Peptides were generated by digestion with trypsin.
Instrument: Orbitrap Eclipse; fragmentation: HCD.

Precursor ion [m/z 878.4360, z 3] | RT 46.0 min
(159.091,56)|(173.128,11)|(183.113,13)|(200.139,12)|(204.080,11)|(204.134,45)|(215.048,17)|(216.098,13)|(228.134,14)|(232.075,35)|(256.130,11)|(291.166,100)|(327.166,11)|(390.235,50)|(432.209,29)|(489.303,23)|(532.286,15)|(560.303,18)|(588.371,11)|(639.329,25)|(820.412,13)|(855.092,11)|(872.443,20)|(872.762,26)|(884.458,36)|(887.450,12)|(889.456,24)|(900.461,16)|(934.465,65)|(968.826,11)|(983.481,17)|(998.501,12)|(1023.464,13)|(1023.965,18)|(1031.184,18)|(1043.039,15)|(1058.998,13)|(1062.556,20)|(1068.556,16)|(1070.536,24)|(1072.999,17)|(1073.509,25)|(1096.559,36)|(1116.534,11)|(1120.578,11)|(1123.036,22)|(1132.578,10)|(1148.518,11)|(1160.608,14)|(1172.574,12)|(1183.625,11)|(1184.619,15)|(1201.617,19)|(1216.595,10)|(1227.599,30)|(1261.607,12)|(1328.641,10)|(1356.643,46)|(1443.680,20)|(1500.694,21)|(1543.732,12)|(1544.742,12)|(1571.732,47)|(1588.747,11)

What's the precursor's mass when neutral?
2632.286 Da, from (m/z − 1.00728) × 3.

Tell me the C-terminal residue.
Lysine, written K.

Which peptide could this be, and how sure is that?
AC(cam)YGVLRYIMESGAKGC(cam)EVVVSGK [confident, 99%]

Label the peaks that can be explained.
{"204.134": "y2", "291.166": "y3", "390.235": "y4", "489.303": "y5", "588.371": "y6", "934.465": "y9", "1062.556": "y10", "639.329": "y13++", "1201.617": "y22++", "232.075": "b2", "820.412": "b7", "983.481": "b8", "1096.559": "b9", "1227.599": "b10", "1356.643": "b11", "1443.680": "b12", "1500.694": "b13", "1571.732": "b14", "1023.464": "b18++", "1072.999": "b19++", "204.080": "a2", "1328.641": "a11", "1543.732": "a14", "872.762": "prec-NH3+++", "200.139": "internal AK", "216.098": "internal SGA", "1023.965": "b18++ isotope", "1073.509": "b19++ isotope", "1544.742": "a14 isotope"}

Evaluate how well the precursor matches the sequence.
Calculated m/z: 878.4343; error: +1.9 ppm.

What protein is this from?
Small ribosomal subunit protein uS3 (RpS3, Q06559), residues 120 to 143; number of other genes with the same peptide: 1.

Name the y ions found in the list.
y2, y3, y4, y5, y6, y9, y10, y13 and y22.

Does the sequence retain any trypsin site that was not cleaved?
Yes; the enzyme missed 2, after R7 and K15.